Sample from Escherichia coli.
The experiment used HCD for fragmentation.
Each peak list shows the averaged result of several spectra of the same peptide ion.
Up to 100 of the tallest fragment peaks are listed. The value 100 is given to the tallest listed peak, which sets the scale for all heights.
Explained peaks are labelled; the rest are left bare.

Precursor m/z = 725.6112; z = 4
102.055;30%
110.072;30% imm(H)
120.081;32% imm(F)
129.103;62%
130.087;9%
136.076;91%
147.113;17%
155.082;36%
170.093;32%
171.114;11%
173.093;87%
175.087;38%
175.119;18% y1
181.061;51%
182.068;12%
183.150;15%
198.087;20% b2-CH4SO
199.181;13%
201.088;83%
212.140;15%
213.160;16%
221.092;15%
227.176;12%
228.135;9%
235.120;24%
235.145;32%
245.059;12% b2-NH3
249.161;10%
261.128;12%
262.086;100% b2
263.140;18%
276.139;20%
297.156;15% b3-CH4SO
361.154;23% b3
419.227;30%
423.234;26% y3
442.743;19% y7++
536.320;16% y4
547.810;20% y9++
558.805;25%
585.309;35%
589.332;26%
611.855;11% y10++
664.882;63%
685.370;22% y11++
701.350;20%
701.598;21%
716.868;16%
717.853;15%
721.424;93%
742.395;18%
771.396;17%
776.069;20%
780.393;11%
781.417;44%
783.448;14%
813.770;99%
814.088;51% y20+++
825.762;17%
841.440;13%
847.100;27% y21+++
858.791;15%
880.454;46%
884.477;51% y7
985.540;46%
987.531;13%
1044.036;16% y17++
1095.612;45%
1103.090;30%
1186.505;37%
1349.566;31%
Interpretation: NM(+15.99)VVDTHDINDFIM(+15.99)KPLPNHLFTR
Estimated confidence: near certain
Mods: oxidation on M2 and oxidation on M14
Molecular formula: C128H199N35O38S2
Cleavages seen: 11 of 23
Residues whose order the peaks leave open: N1-M2, D5-H7, D8-I13, P16-L17, P18-H20, F22-T23